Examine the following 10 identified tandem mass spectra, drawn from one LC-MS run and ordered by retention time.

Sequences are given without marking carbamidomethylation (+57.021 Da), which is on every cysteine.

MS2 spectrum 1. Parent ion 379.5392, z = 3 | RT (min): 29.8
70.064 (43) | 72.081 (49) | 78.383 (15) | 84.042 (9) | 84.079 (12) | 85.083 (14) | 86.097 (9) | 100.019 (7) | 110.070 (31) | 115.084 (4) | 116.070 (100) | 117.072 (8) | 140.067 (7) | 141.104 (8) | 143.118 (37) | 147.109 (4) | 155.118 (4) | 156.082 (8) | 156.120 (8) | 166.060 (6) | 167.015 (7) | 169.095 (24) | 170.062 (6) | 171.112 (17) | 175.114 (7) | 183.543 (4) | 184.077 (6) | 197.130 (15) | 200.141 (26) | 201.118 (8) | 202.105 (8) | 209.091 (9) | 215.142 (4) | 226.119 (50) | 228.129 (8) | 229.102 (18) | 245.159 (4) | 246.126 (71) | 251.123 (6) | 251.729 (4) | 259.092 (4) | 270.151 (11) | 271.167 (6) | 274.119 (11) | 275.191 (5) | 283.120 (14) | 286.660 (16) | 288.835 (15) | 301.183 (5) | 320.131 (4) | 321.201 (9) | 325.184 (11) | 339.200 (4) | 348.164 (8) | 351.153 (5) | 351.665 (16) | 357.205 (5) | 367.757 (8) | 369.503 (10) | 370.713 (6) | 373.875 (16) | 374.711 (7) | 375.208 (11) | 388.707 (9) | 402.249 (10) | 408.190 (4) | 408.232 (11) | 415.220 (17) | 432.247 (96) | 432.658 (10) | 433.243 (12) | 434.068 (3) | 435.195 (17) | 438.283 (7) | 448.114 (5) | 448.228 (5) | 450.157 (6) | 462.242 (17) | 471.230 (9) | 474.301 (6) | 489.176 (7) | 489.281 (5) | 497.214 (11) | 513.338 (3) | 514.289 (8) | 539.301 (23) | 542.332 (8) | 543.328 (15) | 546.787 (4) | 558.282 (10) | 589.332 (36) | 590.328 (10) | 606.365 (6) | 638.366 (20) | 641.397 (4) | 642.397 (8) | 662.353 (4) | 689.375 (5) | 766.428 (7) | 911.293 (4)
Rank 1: CLPQVHGAVR, probability 0.95
PTMs: only the fixed ones | Formula: C48H81N17O13S | Intensity explained: 32% | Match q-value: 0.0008
Annotated peaks: immonium P (70.06); immonium V (72.08); immonium L/I (86.10); immonium H (110.07); y1 (175.11); a2 (246.13); y5^2 (270.15); b2 (274.12); int PQV (325.18); int LPQ (339.20); y7-NH3^2 (375.21); y4 (402.25); y8^2 (432.25); int PQVH (462.24); y5 (539.30); y6 (638.37); y7 (766.43)

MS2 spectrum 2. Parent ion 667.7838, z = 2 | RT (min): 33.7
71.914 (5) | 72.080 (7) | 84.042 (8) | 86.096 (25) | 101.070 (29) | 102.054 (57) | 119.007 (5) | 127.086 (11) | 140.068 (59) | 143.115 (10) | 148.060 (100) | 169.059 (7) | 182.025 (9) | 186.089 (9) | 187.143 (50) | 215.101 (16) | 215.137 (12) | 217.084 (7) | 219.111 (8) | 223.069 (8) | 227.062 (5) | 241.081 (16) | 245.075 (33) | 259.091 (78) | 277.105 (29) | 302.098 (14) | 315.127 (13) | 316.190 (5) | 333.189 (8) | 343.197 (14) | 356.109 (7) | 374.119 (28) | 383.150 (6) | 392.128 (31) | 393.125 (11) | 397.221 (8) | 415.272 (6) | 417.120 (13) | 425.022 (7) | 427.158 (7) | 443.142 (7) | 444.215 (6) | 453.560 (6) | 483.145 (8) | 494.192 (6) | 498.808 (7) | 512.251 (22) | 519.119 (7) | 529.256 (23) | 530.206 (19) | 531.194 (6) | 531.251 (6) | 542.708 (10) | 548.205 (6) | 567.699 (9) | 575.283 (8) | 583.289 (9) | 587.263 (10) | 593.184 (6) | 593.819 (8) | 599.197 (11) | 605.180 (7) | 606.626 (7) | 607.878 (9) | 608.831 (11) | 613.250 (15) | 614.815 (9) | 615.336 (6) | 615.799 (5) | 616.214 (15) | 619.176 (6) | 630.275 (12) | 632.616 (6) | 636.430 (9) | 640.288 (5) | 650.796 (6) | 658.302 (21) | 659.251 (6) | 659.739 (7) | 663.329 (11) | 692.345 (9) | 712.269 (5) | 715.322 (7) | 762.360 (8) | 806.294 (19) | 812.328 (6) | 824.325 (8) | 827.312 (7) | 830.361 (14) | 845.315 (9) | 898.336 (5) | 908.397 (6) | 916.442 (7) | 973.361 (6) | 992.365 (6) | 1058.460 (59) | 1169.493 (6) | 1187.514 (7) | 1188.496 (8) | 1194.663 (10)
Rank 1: TIQGEEGDLDEE, probability 0.99
PTMs: none | Formula: C53H83N13O27 | Intensity explained: 48% | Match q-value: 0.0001
Annotated peaks: immonium L/I (86.10); immonium Q (101.07); immonium E (102.05); y1 (148.06); a2 (187.14); b2 (215.14); y2-H2O (259.09); y2 (277.11); int EGD (302.10); int QGE (315.13); b3 (343.20); y3-H2O (374.12); y3 (392.13); b5 (529.26); b6-H2O (640.29); b6 (658.30); y6-H2O (659.25); b7 (715.32); y7 (806.29); b8-H2O (812.33); b8 (830.36); y9 (992.37); b10 (1058.46); b11-H2O (1169.49); b11 (1187.51)

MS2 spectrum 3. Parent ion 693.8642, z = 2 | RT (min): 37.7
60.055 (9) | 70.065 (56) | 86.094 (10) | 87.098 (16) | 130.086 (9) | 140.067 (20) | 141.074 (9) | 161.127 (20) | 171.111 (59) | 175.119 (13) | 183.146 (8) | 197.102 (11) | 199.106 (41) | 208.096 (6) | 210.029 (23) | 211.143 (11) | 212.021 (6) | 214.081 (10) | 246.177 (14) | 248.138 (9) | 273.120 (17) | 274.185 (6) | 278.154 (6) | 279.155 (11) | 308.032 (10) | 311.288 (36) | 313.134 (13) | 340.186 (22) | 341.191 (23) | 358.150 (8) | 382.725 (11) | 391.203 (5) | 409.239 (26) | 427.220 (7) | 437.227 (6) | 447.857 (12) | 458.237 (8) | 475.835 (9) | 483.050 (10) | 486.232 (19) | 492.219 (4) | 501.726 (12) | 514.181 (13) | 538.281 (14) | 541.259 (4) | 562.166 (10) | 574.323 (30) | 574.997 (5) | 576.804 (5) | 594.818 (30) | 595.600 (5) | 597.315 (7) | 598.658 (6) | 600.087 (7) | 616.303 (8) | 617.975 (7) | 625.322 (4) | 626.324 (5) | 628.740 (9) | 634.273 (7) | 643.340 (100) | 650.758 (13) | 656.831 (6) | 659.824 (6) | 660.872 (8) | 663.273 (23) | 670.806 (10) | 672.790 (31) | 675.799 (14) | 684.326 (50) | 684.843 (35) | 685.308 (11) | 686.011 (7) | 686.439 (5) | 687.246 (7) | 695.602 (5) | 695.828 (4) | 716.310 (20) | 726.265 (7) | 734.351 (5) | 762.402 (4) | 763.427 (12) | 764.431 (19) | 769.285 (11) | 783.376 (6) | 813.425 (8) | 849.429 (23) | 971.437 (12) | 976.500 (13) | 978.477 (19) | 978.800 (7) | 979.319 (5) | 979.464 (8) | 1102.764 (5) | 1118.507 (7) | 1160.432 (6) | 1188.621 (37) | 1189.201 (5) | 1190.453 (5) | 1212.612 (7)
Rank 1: TPPIESSTVSNVR, probability 0.99
PTMs: none | Formula: C58H99N17O22 | Intensity explained: 39% | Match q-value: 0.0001
Annotated peaks: immonium P (70.07); immonium L/I (86.09); a2 (171.11); y1 (175.12); b2 (199.11); y2 (274.19); b3-H2O (278.15); int PIE (340.19); b4 (409.24); y4-NH3 (458.24); b5 (538.28); y5 (574.32); y11^2 (594.82); b6 (625.32); y12^2 (643.34); parent-H2O^2 (684.84); y7 (762.40); y8 (849.43); y9 (978.48); y11 (1188.62); b12 (1212.61)

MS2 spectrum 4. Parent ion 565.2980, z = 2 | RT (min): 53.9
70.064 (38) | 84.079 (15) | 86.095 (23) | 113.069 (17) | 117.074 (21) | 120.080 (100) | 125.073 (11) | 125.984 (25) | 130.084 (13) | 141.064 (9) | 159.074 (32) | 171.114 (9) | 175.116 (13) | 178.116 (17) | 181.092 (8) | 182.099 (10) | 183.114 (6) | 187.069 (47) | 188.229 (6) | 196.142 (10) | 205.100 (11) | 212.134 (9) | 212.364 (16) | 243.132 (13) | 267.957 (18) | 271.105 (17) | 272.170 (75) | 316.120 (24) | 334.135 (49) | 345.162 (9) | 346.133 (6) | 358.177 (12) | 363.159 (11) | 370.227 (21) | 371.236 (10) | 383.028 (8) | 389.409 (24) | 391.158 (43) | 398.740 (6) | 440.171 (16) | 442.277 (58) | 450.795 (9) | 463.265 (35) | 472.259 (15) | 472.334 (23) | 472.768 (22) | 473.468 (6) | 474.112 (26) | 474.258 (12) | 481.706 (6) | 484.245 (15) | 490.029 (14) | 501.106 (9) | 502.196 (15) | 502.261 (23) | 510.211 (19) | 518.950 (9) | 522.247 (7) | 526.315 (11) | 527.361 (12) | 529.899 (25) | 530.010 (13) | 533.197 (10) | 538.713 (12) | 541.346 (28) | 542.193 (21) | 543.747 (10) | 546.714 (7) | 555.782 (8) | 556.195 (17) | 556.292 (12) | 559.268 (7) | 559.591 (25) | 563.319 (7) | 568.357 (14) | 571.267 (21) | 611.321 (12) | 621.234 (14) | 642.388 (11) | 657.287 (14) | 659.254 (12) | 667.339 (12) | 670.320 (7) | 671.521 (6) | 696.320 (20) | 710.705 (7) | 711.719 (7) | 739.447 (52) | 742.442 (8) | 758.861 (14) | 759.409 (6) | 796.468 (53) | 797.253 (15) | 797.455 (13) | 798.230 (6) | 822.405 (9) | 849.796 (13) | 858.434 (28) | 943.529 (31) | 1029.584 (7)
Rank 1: GEFGPTVAVPR, probability 0.90
PTMs: none | Formula: C51H80N14O15 | Intensity explained: 42% | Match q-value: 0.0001
Annotated peaks: immonium P (70.06); immonium F (120.08); a2 (159.07); y1 (175.12); b2 (187.07); y2 (272.17); b3 (334.14); y7^2 (370.23); y3 (371.24); b4 (391.16); y8^2 (398.74); y4 (442.28); y9-H2O^2 (463.27); y5 (541.35); parent-H2O^2 (556.29); y6 (642.39); b7-H2O (670.32); y7 (739.45); y8 (796.47); b9 (858.43); y9 (943.53)

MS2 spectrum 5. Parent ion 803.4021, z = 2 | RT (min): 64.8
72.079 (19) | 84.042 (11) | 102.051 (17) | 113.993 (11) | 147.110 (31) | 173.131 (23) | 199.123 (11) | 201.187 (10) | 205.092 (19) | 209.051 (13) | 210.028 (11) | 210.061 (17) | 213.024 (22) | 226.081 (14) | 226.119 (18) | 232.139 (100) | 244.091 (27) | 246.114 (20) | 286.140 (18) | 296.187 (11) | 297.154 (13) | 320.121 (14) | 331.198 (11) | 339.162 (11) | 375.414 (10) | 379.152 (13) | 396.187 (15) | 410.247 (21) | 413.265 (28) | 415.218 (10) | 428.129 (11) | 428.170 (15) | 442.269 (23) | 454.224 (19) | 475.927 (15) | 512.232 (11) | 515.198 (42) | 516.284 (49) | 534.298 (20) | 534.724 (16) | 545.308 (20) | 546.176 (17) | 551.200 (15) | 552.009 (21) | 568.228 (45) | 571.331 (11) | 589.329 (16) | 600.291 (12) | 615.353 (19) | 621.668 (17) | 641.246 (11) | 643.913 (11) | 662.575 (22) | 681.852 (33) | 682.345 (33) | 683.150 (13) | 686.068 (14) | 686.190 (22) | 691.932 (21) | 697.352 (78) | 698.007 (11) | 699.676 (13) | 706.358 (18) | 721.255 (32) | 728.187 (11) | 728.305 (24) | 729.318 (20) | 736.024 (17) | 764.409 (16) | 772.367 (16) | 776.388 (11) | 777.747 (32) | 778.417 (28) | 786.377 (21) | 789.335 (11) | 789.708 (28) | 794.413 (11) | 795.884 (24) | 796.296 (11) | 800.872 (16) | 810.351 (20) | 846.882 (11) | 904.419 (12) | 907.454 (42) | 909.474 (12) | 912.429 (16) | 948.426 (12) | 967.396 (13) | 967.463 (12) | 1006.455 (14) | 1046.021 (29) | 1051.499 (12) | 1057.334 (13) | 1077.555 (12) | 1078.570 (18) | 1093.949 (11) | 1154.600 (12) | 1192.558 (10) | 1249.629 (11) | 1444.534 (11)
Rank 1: ENLGDGLEYVGQVGR, probability 0.99
PTMs: none | Formula: C68H108N20O25 | Intensity explained: 25% | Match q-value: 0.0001
Annotated peaks: immonium V (72.08); b2-H2O (226.08); y2 (232.14); b2 (244.09); int LGD (286.14); b3-H2O (339.16); b4-H2O (396.19); y8^2 (454.22); y5 (516.28); b6-H2O (568.23); y6 (615.35); y13^2 (681.85); y7 (778.42); b8-H2O (810.35); y8 (907.45); y10 (1077.56); y12 (1249.63)

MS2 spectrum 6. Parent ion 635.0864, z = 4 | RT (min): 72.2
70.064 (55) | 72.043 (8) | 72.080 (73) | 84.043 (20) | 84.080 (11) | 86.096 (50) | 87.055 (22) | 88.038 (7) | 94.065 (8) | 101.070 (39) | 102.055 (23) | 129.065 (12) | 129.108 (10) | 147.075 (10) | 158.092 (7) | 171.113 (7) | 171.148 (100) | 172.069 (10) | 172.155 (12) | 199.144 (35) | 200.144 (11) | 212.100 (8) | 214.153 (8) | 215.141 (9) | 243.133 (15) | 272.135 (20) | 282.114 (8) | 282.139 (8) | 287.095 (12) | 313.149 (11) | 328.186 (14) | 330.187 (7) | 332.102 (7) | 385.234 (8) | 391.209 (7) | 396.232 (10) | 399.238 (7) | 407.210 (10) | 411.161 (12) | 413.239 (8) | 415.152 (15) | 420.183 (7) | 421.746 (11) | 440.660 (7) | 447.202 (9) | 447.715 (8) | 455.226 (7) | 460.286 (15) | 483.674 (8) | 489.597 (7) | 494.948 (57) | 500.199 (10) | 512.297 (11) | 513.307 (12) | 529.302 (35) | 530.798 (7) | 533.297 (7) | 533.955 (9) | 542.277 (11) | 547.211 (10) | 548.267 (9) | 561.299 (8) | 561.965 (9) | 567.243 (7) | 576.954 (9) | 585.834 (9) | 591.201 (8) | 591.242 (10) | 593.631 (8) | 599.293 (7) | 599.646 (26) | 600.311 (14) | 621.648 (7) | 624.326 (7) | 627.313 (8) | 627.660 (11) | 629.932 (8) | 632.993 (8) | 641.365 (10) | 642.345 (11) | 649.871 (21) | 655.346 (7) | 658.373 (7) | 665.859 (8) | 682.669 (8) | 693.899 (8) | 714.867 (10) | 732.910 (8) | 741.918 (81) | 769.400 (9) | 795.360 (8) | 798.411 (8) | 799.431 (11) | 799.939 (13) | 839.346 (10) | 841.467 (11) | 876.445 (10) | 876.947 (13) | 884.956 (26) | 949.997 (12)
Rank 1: VVELAEQGNDPSQIGLALRDEGVK, probability 0.90
PTMs: none | Formula: C108H181N31O39 | Intensity explained: 59% | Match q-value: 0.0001
Annotated peaks: immonium P (70.06); immonium V (72.08); immonium E-H2O (84.04); immonium K-NH3 (84.08); immonium L/I (86.10); immonium N (87.06); immonium D (88.04); immonium Q (101.07); immonium E (102.06); int IG (171.11); a2 (171.15); int GN (172.07); b2 (199.14); int EL-CO (215.14); int EL (243.13); int RD (272.14); int GND (287.10); int PSQ (313.15); b3 (328.19); int VELA (413.24); y14^3 (494.95); y10^2 (529.30); y15^3 (533.30); y11^2 (585.83); y18^3 (632.99); y12-NH3^2 (641.37); y12^2 (649.87); y14-H2O^2 (732.91); y14^2 (741.92); b7 (769.40); y15^2 (799.43); y15^2 13C (799.94); y17-NH3^2 (876.45); y17-NH3^2 13C (876.95); y17^2 (884.96)

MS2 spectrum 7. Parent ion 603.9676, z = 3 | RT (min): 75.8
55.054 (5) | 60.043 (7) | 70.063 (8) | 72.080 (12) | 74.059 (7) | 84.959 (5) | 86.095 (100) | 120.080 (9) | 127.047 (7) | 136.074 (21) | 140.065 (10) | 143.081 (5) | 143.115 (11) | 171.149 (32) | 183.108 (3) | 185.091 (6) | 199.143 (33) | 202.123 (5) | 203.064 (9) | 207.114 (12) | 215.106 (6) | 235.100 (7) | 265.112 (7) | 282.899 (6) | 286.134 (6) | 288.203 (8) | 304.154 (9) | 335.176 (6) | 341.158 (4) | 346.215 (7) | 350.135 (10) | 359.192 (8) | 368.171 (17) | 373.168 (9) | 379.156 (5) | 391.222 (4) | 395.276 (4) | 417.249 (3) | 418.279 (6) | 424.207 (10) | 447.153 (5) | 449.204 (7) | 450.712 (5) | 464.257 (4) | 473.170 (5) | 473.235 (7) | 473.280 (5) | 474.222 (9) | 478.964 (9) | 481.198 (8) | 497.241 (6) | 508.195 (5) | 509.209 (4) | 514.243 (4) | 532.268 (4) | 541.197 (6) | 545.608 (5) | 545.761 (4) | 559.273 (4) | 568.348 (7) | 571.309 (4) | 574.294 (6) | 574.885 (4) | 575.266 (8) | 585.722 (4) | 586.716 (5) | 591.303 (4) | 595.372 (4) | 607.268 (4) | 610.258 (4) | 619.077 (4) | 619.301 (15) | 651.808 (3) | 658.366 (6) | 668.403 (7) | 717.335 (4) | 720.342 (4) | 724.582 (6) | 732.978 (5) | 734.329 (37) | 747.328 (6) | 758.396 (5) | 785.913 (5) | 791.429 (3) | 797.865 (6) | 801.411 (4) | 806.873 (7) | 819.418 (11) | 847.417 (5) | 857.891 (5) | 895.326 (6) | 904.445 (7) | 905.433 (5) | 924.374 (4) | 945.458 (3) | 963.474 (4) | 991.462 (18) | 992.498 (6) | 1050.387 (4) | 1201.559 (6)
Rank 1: VVFSGTDLSGLDSDELR, probability 0.99
PTMs: none | Formula: C77H124N20O30 | Intensity explained: 46% | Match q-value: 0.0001
Annotated peaks: immonium S (60.04); immonium V (72.08); immonium T (74.06); immonium L/I (86.10); immonium F (120.08); a2 (171.15); b2 (199.14); int DS (203.06); y2 (288.20); b3 (346.22); int DLSG (373.17); y3 (417.25); y7^2 (424.21); y4 (532.27); b6 (591.30); y5 (619.30); y12-H2O^2 (651.81); y6 (734.33); a8 (791.43); y15-NH3^2 (797.87); b8-H2O (801.41); b8 (819.42); y7 (847.42); y8 (904.45); b10-H2O (945.46); b10 (963.47); y9 (991.46); y11-H2O (1201.56)

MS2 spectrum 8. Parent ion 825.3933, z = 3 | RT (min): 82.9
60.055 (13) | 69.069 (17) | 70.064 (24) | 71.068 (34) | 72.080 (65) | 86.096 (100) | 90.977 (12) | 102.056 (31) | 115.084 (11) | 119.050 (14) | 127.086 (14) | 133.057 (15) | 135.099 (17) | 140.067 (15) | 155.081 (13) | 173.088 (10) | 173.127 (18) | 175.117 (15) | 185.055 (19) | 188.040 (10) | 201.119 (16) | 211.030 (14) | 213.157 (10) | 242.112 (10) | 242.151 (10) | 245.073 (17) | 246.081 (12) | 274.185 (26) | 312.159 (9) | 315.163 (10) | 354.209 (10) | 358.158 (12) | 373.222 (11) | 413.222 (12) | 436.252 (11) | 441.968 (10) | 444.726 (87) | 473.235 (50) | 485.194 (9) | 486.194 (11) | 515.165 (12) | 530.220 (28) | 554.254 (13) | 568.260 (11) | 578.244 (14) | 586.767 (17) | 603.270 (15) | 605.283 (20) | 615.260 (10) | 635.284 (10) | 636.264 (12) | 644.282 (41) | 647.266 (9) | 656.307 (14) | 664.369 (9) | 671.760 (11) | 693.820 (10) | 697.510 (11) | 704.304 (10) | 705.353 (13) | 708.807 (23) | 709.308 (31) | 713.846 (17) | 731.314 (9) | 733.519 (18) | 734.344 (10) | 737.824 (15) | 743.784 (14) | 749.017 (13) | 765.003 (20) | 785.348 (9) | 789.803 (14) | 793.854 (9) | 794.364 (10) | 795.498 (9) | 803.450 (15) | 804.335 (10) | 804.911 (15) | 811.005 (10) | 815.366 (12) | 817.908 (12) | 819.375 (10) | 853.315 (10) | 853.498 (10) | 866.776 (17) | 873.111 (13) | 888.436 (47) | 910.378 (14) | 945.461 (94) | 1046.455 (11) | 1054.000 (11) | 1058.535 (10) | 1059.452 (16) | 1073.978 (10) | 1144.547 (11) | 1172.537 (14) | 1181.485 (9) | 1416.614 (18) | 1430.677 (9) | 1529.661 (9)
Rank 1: VTMEHFENALDEIGPSVTDDVR, probability 0.90
PTMs: none | Formula: C105H164N28O39S | Intensity explained: 53% | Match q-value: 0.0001
Annotated peaks: immonium P (70.06); immonium V (72.08); immonium L/I (86.10); immonium E (102.06); int GP-CO (127.09); int GP (155.08); a2 (173.13); y1 (175.12); b2 (201.12); int GPS (242.11); int DE (245.07); y2 (274.19); int LDE (358.16); y8^2 (444.73); y9^2 (473.24); b8-NH3^2 (486.19); b9^2 (530.22); b10^2 (586.77); y5 (605.28); int PSVTDD (615.26); b11-H2O^2 (635.28); b11^2 (644.28); b12^2 (708.81); b12^2 13C (709.31); b14-NH3^2 (785.35); b14^2 (793.85); parent-H2O^3 (819.38); y8 (888.44); y9 (945.46); y10 (1058.54); b9 (1059.45); b10 (1172.54); b12 (1416.61); b13 (1529.66)

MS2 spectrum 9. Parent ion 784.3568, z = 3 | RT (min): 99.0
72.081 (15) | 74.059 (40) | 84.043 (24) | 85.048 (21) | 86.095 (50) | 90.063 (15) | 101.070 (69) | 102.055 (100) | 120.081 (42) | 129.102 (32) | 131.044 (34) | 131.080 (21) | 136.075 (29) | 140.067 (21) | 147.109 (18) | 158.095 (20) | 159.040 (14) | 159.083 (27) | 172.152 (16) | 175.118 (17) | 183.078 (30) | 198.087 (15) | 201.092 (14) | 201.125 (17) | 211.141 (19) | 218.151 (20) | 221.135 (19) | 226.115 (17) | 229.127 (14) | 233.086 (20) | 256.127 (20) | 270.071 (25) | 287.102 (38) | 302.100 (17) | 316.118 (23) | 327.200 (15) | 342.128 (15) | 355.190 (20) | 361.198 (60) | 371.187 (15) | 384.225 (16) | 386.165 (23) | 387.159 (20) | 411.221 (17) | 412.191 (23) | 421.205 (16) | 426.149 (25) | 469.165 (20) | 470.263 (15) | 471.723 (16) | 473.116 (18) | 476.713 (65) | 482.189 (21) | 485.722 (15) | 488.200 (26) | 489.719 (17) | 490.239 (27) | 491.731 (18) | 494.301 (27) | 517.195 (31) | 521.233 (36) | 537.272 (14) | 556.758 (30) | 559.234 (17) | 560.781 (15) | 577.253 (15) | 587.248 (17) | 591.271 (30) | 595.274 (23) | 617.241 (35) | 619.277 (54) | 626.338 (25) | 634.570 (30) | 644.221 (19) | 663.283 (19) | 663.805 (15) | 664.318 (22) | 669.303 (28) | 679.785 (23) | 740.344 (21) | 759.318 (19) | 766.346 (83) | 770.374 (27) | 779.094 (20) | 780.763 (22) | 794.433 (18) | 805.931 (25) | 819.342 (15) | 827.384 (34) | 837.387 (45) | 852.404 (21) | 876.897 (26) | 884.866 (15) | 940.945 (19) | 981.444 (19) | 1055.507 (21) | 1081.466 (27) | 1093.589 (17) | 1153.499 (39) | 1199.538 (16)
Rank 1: GTPEDIDVATEAADEAFEEWR, probability 0.90
PTMs: none | Formula: C101H147N25O40 | Intensity explained: 31% | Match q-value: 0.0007
Annotated peaks: immonium V (72.08); immonium T (74.06); immonium L/I (86.10); immonium E (102.06); immonium F (120.08); a2 (131.08); y1-NH3 (158.10); y1 (175.12); b3 (256.13); int PED (342.13); y2 (361.20); b5-H2O (482.19); y3 (490.24); b6-H2O (595.27); y4 (619.28); int PEDIDV (669.30); y5 (766.35); b8 (827.38); y6 (837.39); b10-H2O (981.44); y8 (1081.47); b12 (1199.54)

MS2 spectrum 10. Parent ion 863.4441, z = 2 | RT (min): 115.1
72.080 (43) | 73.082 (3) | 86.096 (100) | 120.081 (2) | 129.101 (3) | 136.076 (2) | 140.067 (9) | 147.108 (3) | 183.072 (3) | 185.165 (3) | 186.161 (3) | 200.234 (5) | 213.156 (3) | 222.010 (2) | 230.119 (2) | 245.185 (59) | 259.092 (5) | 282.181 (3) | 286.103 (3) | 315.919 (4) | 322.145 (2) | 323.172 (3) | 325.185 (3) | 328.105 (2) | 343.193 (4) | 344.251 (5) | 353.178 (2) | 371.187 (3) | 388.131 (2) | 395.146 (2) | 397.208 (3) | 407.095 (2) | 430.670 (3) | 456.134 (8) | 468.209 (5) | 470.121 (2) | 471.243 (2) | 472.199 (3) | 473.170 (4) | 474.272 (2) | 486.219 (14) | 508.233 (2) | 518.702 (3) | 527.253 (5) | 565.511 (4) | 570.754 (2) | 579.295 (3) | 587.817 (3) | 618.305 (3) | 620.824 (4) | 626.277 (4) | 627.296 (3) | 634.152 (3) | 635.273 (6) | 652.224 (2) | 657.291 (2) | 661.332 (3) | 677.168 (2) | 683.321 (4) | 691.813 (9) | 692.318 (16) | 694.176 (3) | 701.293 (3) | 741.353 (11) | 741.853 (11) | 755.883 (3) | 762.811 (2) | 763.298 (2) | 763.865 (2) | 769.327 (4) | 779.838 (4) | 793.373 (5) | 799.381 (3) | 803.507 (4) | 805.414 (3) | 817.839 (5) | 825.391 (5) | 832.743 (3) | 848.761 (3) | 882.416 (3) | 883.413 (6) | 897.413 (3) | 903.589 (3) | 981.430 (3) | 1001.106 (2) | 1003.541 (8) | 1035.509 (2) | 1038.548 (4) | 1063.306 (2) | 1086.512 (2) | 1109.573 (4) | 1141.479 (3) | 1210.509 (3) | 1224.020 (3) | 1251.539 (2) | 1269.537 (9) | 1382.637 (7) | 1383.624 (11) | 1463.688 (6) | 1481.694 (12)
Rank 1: EAGLDPDAIEEELVIL, probability 0.90
PTMs: none | Formula: C76H124N16O29 | Intensity explained: 49% | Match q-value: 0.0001
Annotated peaks: immonium V (72.08); immonium V 13C (73.08); immonium L/I (86.10); y2 (245.19); int EE (259.09); a4 (343.19); y3 (344.25); b4-H2O (353.18); b4 (371.19); int EEE (388.13); int PDAI (397.21); b5-H2O (468.21); int EELV (471.24); b5 (486.22); b8 (769.33); b9 (882.42); b12-H2O (1251.54); b12 (1269.54); b13 (1382.64); b14-H2O (1463.69); b14 (1481.69)

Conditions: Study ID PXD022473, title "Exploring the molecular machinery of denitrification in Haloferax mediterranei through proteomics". Biological source: Haloferax mediterranei ATCC 33500. Recorded for this sample: strain: R-4 (ATCC 33500); material: membrane fraction (detergent micelles); genotype: wild type; treatment: anaerobic with 50 mM nitrate (denitrifying); time: 6 days anaerobic incubation; medium: 20% salt water with 0.5% yeast extract; extract: Triton X-100 solubilised membrane proteins; method: reversed-phase peptide LC, positive ESI QTOF, Auto MS/MS. Digestion of the proteins employed trypsin. The method of fragmentation was CID.